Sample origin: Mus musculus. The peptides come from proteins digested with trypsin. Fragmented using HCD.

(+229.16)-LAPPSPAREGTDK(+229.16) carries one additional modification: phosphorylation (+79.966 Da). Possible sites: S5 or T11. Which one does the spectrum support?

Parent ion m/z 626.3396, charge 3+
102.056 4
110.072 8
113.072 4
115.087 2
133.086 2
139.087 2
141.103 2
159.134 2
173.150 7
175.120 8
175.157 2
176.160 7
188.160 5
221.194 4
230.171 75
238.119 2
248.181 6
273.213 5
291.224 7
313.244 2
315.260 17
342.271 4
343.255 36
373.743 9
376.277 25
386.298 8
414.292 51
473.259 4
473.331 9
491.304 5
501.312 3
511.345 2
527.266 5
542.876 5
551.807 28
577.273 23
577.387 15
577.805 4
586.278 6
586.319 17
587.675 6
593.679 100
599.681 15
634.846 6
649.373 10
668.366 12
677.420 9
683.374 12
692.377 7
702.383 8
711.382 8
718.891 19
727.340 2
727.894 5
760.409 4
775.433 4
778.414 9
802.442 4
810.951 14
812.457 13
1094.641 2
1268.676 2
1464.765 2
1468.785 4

The site is S5, that is, (+229.16)-LAPPS(+79.97)PAREGTDK(+229.16). A fit to y8++ at 551.807, y4 at 649.373 and y5 at 778.414 is obtained with S5 and not with T11.

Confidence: very high
Annotated peaks:
mz,ion
102.06,imm E
230.17,intact tag
315.26,a1
343.26,b1
376.28,y1
386.30,a2
414.29,b2
491.30,y2
501.31,b8-H3PO4++
511.35,b3
551.81,y8++
586.32,y9-H3PO4++
593.68,p-H3PO4+++
634.85,y10-H3PO4++
649.37,y4
677.42,b5-H3PO4
683.37,y11-H3PO4++
702.38,b12-H3PO4++
718.89,y12-H3PO4++
760.41,y5-H2O
778.41,y5
1268.68,y10-H3PO4